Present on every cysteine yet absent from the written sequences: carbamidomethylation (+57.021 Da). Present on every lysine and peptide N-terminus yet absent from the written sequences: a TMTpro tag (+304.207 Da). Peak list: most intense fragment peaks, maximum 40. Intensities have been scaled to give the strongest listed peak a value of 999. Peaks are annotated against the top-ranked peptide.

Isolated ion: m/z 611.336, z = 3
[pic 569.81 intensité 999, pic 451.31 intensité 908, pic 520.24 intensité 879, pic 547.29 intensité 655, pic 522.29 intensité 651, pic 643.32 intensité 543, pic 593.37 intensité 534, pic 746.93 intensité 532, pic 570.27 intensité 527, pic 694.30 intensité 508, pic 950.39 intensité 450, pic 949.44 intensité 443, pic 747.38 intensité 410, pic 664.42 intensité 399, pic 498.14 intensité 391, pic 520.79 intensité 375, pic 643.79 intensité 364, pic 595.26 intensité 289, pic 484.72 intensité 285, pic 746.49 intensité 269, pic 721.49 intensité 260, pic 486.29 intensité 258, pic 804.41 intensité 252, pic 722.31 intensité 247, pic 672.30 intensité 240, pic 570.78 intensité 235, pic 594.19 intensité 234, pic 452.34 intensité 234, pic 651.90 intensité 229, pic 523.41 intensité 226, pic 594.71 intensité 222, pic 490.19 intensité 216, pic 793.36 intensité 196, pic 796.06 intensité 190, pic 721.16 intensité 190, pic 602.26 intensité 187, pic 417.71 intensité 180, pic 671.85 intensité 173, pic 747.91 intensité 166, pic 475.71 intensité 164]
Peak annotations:
ion	m/z
y4	490.19
y5 +G	547.29
y6 +F	694.30
y7 +V	793.36
y14 2+	721.16
b7 2+	484.72
b8 2+ +A	520.24
b9 2+ +V	569.81
b10 2+ +F	643.32
b11 2+ +G	672.30
Sequences that fit:
- STSAGFLAVFGDSLR [0.90]
Mods: only the fixed ones
Monoisotopic mass: 1830.9801 Da
Share of listed intensity explained: 32%
Bonds covered: 6 of 14
From protein: Aminotransferase (KY5_1773, A0A291Q4X3)
Species: Streptomyces formicae
Measured neutral mass: 1830.986 Da

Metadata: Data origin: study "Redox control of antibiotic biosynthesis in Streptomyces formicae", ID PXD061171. Material from Streptomyces formicae was analysed. Sample details: material: whole-cell biomass; medium: SFM agar; time: 5 days growth. Peptides were generated by digestion with trypsin. Run on Orbitrap Eclipse, fragmented with CID. Expect fragment mass errors of up to 0.5 m/z.